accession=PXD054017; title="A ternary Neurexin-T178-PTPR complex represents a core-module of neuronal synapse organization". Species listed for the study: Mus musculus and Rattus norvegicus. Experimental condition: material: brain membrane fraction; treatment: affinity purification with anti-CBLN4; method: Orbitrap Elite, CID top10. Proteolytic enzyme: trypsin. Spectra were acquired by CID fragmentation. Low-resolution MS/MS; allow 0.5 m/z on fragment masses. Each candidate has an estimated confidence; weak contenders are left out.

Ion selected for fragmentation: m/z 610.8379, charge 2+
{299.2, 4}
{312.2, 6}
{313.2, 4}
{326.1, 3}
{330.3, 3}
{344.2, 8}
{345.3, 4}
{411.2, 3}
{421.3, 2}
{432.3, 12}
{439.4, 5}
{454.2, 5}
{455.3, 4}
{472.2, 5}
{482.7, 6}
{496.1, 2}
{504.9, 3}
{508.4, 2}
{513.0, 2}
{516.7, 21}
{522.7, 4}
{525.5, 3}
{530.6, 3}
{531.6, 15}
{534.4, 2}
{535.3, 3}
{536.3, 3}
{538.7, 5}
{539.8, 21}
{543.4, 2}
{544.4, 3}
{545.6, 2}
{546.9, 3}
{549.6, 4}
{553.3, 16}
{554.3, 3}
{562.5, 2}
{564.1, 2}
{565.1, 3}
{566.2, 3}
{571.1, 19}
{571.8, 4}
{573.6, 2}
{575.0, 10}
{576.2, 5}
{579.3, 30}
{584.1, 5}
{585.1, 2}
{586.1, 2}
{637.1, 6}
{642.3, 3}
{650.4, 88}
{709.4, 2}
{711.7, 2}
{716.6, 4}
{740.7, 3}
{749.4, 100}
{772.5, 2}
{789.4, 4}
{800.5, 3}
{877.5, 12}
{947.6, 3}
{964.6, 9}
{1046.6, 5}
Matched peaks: y4 = 432.3, y5 +F = 579.3, y6 +A = 650.4, y7 +V = 749.4, y8 +K = 877.5, y9 +S = 964.6, y10²⁺ +N = 539.8, b4 = 344.2, b5 +K = 472.2, b7 +VA = 642.3, b8 +F = 789.4, b11 +SAV = 1046.6, b5-H2O = 454.2, b6-H2O = 553.3
Proposed peptide: AANSKVAFSAVR
Match confidence: 99%
PTMs: none | Chemical formula: C53H89N17O16 | Monoisotopic mass: 1219.6673 Da | Error: -5.0 ppm | Intensity explained: 60% | Precursor neutral mass: 1219.661 Da | Residues the ladder does not order: S9-V11